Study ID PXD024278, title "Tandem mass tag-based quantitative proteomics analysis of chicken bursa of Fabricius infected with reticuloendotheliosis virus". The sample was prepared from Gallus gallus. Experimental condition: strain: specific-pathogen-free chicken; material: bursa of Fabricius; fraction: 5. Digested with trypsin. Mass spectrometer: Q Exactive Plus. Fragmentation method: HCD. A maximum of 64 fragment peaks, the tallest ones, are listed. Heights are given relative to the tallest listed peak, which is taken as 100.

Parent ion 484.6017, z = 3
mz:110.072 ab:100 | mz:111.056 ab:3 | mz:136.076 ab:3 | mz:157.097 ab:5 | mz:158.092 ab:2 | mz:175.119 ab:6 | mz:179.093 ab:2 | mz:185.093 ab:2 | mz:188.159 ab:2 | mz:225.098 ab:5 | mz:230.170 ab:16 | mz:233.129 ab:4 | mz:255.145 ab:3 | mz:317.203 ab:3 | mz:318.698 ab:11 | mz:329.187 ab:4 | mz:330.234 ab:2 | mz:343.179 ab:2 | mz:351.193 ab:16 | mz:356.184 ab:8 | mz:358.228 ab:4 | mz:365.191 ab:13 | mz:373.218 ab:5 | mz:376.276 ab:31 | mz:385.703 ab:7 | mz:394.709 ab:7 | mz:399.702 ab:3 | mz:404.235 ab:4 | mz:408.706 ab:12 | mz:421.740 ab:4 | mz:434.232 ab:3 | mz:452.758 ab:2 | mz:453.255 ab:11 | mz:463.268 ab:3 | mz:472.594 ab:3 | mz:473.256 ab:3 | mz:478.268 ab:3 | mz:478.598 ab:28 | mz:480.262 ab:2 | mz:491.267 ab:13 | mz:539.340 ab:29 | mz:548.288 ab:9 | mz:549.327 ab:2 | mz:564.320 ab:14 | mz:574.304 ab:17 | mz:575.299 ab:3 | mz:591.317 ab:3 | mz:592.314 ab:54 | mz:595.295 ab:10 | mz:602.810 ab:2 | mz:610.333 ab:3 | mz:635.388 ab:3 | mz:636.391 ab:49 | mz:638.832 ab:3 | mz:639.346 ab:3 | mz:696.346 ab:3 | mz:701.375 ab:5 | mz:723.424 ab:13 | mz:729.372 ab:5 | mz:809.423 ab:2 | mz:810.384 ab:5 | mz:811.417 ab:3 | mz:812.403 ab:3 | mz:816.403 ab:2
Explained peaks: 376.276 = y1, 539.340 = y2, 636.391 = y3, 318.698 = y3^2, 723.424 = y4, 317.203 = b1, 404.235 = b2, 491.267 = b3, 592.314 = b4, 729.372 = b5, 365.191 = b5^2, 816.403 = b6, 408.706 = b6^2, 421.740 = y5-18^2, 473.256 = b3-18, 574.304 = b4-18, 356.184 = b5-18^2, 399.702 = b6-18^2, 463.268 = a3, 564.320 = a4, 701.375 = a5, 478.598 = precursor-18^3, 157.097 = internal SP-28, 185.093 = internal SP, 225.098 = internal HS, 110.072 = Imm-H, 136.076 = Imm-Y, 230.170 = tag ion
ID: (tmt)-SSSTHSPYK(tmt) [firm]
Modifications: a TMT 6/10/11-plex tag on the N-terminus and a TMT 6/10/11-plex tag on K9
Calculated mass: 1450.7822 Da
Intensity explained: 75%
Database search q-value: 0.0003
Precursor neutral mass: 1450.783 Da